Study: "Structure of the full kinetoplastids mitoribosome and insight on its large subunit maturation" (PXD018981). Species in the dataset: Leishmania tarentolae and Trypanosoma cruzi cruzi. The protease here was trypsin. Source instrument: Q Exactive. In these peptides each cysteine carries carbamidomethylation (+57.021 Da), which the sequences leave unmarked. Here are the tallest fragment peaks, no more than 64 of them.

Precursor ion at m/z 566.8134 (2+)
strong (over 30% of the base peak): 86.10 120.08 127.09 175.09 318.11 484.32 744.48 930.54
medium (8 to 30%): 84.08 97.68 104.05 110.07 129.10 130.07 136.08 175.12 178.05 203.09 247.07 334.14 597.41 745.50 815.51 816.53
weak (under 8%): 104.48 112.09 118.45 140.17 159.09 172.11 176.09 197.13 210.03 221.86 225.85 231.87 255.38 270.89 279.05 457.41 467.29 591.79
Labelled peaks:
ion	m/z
y1	175.12
y4	484.32
y5	597.41
y6	744.48
y7	815.51
y8	930.54
b2	203.09
b3	318.11
y4-NH3	467.29
a2	175.09
internal PV	197.13
internal MD	247.07
internal DAF	334.14
imm L/I	86.10
imm M	104.05
imm R-NH3	112.09
imm F	120.08
Matches:
- AMDAFLPVLR 99%
Modifications: none
Calculated mass: 1131.6111 Da
Intensity explained: 61%
Backbone bonds with an ion: 6 of 9
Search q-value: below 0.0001
Organism: Leishmania tarentolae
Residues the ladder does not order: A1-M2, P7-L9